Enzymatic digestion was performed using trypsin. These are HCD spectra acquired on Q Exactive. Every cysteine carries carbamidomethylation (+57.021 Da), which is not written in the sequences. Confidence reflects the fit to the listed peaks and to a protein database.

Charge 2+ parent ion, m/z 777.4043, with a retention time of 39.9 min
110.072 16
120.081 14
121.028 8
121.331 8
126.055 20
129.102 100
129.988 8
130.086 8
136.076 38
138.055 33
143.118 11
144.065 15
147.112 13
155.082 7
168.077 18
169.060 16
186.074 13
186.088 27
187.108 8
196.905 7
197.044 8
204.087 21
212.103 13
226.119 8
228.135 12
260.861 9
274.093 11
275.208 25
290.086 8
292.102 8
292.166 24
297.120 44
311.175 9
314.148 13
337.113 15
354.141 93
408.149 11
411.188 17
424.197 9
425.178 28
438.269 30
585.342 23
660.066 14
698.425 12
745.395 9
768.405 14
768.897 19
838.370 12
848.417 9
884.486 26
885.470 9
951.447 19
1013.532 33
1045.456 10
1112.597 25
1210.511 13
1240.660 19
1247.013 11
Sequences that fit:
1. QGQGAVEGELFYKK 99%
Chemical formula: C70H108N18O22; Error: +3.5 ppm; Backbone bonds with an ion: 10 of 13; Measured neutral mass: 1552.794 Da; Peptide ends: one end was not made by the enzyme
Peaks accounted for: y1-H2O (129.102), b4-NH3 (354.141), b3-NH3 (297.120), imm. Y (136.076), y8 (1013.532), y3 (438.269), b5-NH3 (425.178), b2 (186.088), y7 (884.486), y9 (1112.597), y2 (275.208), int. YK (292.166), y4 (585.342), prec-NH3++ (768.897), b10-H2O (951.447), y11 (1240.660), b2-H2O (168.077), b2-NH3 (169.060), prec-H2O++ (768.405), imm. F (120.081), y1 (147.112), b3 (314.148), int. GAV (228.135), y5 (698.425), b9-H2O (838.370), b5-H2O (424.197), y1-NH3 (130.086)